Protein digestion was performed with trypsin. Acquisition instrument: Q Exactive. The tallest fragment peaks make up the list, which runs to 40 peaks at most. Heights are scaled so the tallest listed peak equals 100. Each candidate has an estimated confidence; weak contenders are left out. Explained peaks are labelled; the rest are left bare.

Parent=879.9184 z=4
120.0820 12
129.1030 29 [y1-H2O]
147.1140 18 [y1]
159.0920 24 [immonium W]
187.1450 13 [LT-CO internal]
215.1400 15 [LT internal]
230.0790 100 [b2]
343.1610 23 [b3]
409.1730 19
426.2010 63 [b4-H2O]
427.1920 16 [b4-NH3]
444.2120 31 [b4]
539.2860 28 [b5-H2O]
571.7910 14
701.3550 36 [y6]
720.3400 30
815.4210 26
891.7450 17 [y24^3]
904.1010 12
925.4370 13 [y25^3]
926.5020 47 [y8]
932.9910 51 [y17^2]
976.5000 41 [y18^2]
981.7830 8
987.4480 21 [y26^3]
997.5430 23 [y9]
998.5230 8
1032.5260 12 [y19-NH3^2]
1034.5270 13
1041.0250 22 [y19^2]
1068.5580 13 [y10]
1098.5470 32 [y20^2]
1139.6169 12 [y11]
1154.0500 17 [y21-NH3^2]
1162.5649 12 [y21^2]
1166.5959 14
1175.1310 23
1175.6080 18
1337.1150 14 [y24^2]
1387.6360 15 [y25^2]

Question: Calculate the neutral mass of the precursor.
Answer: By the relation M = (m/z − 1.00728) × 4, M is 3515.644 Da.

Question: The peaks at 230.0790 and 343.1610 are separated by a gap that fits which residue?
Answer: The two peaks differ by 113.0820; this matches leucine or isoleucine (L/I), residue mass 113.0841.

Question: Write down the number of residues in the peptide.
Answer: 31 residues.

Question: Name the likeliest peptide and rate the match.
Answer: DNLTLWTSDM[Oxidation]QDESPEEIKEAAAPKPAEEQK (0.99)